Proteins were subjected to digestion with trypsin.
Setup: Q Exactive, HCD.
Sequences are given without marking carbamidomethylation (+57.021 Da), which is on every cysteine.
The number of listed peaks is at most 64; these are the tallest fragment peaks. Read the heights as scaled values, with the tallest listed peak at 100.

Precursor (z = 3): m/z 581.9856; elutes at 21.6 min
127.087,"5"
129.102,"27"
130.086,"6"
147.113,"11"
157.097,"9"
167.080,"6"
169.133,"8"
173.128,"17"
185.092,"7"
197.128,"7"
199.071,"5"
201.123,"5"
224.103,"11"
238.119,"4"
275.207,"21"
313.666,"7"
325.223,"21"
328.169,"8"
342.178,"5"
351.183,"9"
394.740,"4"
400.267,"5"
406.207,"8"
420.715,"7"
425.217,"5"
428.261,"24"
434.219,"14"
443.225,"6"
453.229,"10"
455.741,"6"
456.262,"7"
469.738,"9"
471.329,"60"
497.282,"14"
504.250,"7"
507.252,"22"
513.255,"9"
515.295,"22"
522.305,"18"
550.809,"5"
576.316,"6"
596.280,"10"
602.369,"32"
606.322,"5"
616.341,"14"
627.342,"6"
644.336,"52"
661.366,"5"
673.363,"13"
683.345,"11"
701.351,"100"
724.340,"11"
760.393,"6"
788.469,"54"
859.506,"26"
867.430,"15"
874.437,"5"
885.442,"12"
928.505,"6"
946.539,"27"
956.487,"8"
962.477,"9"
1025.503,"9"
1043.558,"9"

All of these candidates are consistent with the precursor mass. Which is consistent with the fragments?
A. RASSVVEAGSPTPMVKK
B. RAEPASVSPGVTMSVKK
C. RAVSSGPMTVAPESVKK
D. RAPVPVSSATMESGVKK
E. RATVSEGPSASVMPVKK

Answer: E (RATVSEGPSASVMPVKK). How many b and y ions does each candidate match? 3 for A, 3 for B, 2 for C, 2 for D and 18 for E.

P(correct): 0.99
Ion assignments: 129.10 is y(1)-H2O | 130.09 is y(1)-NH3 | 147.11 is y(1) | 157.10 is int(PS-CO) | 167.08 is int(PS-H2O) | 169.13 is int(PV-CO) | 173.13 is int(TV-CO) | 185.09 is int(PS) | 197.13 is int(PV) | 201.12 is int(TV) | 275.21 is y(2) | 313.67 is b(6)-H2O(2+) | 325.22 is int(PVK) | 328.17 is int(VMP) | 342.18 is b(7)-H2O(2+) | 351.18 is b(7)(2+) | 394.74 is y(7)(2+) | 400.27 is a(4) | 428.26 is b(4) | 434.22 is b(9)-H2O(2+) | 443.23 is b(9)(2+) | 456.26 is int(MPVK) | 469.74 is b(10)-H2O(2+) | 471.33 is y(4) | 497.28 is b(5)-H2O | 513.26 is b(11)-H2O(2+) | 515.30 is b(5) | 522.31 is y(10)(2+) | 550.81 is y(11)(2+) | 602.37 is y(5) | 606.32 is y(12)-H2O(2+) | 616.34 is a(6) | 644.34 is b(6) | 673.36 is a(7) | 683.35 is b(7)-H2O | 701.35 is b(7) | 788.47 is y(7) | 859.51 is y(8) | 867.43 is b(9)-H2O | 885.44 is b(9) | 946.54 is y(9) | 956.49 is b(10) | 1025.50 is b(11)-H2O